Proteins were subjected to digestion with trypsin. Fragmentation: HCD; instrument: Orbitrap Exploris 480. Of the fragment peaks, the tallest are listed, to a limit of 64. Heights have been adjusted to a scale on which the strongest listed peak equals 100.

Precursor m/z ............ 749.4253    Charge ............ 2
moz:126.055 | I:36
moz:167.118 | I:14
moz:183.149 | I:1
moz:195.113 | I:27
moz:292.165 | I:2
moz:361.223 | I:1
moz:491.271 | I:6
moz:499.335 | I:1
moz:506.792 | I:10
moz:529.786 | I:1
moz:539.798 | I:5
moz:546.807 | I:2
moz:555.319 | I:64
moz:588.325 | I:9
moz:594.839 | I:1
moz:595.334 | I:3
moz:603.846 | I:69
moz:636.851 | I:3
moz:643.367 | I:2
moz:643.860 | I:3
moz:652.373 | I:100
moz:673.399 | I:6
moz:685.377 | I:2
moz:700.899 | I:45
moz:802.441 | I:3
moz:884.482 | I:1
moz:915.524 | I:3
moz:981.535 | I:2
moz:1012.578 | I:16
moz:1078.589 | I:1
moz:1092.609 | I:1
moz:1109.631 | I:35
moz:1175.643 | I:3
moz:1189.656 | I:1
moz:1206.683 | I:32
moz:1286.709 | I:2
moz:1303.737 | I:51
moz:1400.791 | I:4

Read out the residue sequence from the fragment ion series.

The 2+ precursor ion, m/z 749.4253, has neutral mass 1496.836 Da.

y series from the C-terminal end, starting value H2O + H+ (19.018):
y 499.335: +480.317 = a gap of unknown composition
y 673.399: +174.064 = possibly S + S
y 802.441: +129.042 = E
y 915.524: +113.083 = L/I
y 1012.578: +97.054 = P
y 1109.631: +97.053 = P
y 1206.683: +97.052 = P
y 1303.737: +97.054 = P
y 1400.791: +97.054 = P
Delta (MH+ - last y): 97.05 = P

b series, reading in from the N-terminus, initial value a proton (1.007):
b2 195.113: +194.106 = possibly P + P
b3 292.165: +97.052 = P

So far the sequence reads PPPPPPLE{174.064}{480.317}, with masses in place of the unread parts. Mass does not tell L from I, so L stands for either.

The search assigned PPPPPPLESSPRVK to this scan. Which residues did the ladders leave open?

SS weighs 174.064, for the gap of 174.064.
PRVK weighs 480.317, for the gap of 480.317.
The whole peptide comes to 1496.835 Da, against 1496.836 measured.

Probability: 99%
Interpreted peaks: 652.373 y12++, 603.846 y11++, 555.319 y10++, 1303.737 y12, 700.899 y13++, 1109.631 y10, 1206.683 y11, 195.113 b2, 1012.578 y9, 167.118 a2, 506.792 y9++, 673.399 y6, 1400.791 y13, 802.441 y7, 643.860 y12-NH3++, 595.334 y11-NH3++, 915.524 y8, 546.807 y10-NH3++, 1286.709 y12-NH3, 643.367 y12-H2O++, 292.165 b3, 1092.609 y10-NH3, 499.335 y4, 594.839 y11-H2O++, 1189.656 y11-NH3